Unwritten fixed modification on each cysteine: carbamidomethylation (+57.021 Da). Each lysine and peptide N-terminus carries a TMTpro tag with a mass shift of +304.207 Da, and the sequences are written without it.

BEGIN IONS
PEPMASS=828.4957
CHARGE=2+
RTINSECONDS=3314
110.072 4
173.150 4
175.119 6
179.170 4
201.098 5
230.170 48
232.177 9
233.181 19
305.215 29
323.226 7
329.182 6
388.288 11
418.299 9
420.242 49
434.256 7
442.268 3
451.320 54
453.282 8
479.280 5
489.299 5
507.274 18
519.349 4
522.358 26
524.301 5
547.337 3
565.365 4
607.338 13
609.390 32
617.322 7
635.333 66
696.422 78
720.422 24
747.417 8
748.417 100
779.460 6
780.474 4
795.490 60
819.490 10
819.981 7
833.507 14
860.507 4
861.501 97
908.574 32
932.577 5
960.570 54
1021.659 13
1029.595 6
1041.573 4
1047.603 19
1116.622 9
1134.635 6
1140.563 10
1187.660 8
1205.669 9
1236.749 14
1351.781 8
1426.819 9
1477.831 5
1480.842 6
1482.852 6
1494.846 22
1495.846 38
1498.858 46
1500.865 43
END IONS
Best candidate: DSQLIVSSAK (confidence 0.99)
Mods: only the fixed ones
Precursor mass error: +1.1 ppm
Matched intensity: 70%
Cleavages seen: 9 of 9
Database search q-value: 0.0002
Protein: Wings apart-like protein homolog (WAPL, Q7Z5K2)
Position in protein: 877-886
Organism: Homo sapiens
Measured neutral mass: 1654.977 Da
Assignments: 305.215 [cleaved tag] | 329.182 [int(SQL)] | 420.242 [b1] | 442.268 [int(SQLI)] | 451.320 [y1] | 479.280 [a2] | 507.274 [b2] | 522.358 [y2] | 607.338 [a3] | 609.390 [y3] | 617.322 [b3-18] | 635.333 [b3] | 696.422 [y4] | 720.422 [a4] | 748.417 [b4] | 795.490 [y5] | 819.490 [prec-18(2+)] | 819.981 [prec-17(2+)] | 833.507 [a5] | 861.501 [b5] | 908.574 [y6] | 932.577 [a6] | 960.570 [b6] | 1021.659 [y7] | 1029.595 [b7-18] | 1047.603 [b7] | 1116.622 [b8-18] | 1134.635 [b8] | 1187.660 [b9-18] | 1205.669 [b9] | 1236.749 [y9]

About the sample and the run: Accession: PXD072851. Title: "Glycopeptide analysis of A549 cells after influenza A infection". Recorded for this sample: organism: Homo sapiens; influenza A virus; strain: A549; material: cells; fraction: F13. Digestion of the proteins employed trypsin. Precursors were fragmented using HCD.